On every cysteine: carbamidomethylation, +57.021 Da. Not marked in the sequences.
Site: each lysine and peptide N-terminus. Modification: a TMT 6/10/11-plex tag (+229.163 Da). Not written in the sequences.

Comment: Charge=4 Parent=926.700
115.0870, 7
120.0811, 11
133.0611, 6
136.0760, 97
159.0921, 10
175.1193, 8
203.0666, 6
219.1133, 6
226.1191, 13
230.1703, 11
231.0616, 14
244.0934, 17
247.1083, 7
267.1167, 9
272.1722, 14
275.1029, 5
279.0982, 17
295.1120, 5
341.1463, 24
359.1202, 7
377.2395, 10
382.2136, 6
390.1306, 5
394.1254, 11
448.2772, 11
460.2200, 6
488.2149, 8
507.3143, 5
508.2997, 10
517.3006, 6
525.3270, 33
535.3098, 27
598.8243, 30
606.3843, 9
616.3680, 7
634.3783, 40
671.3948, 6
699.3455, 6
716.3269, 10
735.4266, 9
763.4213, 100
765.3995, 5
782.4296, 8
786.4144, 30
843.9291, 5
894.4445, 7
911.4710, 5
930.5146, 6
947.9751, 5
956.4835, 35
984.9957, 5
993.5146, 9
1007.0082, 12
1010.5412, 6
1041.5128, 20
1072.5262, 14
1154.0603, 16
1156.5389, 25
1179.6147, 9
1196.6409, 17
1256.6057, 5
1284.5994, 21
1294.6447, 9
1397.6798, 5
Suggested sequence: FASVEYDDQLYMTPQDFLDSVVEQEPRPR
Posterior probability: 99%
Lower-ranked matches: nothing close
PTMs: only the fixed ones
Chemical formula: C162[13C]4H248N39[15N]O54S
Intensity explained: 91%
Bond coverage: 21 of 28
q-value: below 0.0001
Measured neutral mass: 3702.771 Da
Labelled peaks:
m/z 763.42: b5
m/z 136.08: Imm-Y
m/z 634.38: b4
m/z 956.48: y16++
m/z 525.33: y4
m/z 598.82: y10++
m/z 786.41: y13++
m/z 535.31: b3
m/z 1156.54: b8
m/z 341.15: internal-PQD
m/z 1284.60: b9
m/z 1041.51: b7
m/z 279.10: internal-YD
m/z 1196.64: y10
m/z 244.09: internal-DQ
m/z 1154.06: y19++
m/z 231.06: internal-DD
m/z 1072.53: y18++
m/z 272.17: y2
m/z 226.12: internal-PQ
m/z 1007.01: y17++
m/z 230.17: cleaved tag
m/z 394.13: internal-YDD
m/z 120.08: Imm-F
m/z 448.28: b2
m/z 508.30: y4-NH3
m/z 377.24: b1
m/z 716.33: internal-PQDFLD
m/z 267.12: internal-YM-CO
m/z 735.43: a5
m/z 1179.61: y10-NH3
m/z 606.38: a4
m/z 1294.64: y11-NH3
m/z 993.51: y8-NH3
m/z 782.43: y6
m/z 175.12: y1
m/z 488.21: internal-PQDF
m/z 616.37: b4-H2O
m/z 894.44: y7-NH3
m/z 359.12: internal-DDQ
m/z 203.07: internal-DS
m/z 1010.54: y8
m/z 517.30: b3-H2O
m/z 911.47: y7
m/z 843.93: y14++
m/z 295.11: internal-YM
m/z 947.98: y16-NH3++
m/z 765.40: y6-NH3
m/z 1397.68: b10
m/z 507.31: a3
m/z 1256.61: a9

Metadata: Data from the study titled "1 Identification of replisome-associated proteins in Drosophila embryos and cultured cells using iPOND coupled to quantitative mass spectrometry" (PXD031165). Sample species: Drosophila melanogaster. iPOND (isolation of proteins on nascent DNA) coupled to TMT quantitative proteomics was used to identify replication fork-associated proteins in post-MZT Drosophila embryos and cultured S2 cells. EdU pulse-labelled samples were compared with thymidine chase controls across biological replicates multiplexed in one TMT experiment per system. Experimental condition: extract: iPOND streptavidin pull-down of EdU-labelled nascent chromatin; multiplexed conditions: EdU pulse and thymidine chase replicates. Digestion: trypsin. Fragment ions were generated by HCD.